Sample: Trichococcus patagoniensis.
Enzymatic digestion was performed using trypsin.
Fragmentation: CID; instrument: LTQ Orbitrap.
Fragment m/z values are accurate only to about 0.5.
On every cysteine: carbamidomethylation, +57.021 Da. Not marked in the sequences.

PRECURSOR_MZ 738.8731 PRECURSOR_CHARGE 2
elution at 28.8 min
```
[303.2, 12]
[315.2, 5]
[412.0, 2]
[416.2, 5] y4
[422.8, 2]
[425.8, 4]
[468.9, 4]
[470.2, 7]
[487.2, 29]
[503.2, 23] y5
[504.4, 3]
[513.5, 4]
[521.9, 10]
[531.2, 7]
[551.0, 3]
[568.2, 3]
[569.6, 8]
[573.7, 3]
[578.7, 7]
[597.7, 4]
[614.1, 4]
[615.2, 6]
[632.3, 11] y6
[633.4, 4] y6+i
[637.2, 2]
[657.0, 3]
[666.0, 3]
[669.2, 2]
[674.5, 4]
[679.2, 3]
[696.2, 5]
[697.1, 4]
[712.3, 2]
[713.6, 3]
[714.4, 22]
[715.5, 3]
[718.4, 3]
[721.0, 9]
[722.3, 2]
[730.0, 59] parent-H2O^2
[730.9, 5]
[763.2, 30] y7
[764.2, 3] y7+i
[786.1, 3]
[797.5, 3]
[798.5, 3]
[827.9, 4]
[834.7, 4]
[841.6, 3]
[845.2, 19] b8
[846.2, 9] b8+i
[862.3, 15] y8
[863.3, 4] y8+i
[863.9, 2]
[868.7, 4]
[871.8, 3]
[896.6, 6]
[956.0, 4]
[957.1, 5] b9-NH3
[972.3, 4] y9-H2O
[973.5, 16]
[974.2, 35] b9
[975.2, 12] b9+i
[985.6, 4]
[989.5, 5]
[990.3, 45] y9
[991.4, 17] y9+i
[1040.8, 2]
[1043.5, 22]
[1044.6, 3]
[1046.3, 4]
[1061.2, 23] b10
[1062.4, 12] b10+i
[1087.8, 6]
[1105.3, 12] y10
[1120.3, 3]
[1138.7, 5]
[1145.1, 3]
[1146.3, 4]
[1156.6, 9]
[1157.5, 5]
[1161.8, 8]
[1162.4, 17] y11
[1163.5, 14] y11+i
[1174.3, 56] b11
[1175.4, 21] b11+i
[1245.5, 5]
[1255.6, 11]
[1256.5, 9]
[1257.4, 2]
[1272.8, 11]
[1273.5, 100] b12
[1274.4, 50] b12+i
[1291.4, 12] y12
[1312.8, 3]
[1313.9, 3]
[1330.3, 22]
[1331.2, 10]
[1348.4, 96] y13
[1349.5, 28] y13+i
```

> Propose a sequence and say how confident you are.
KGEGDQVMESLVGK (99%)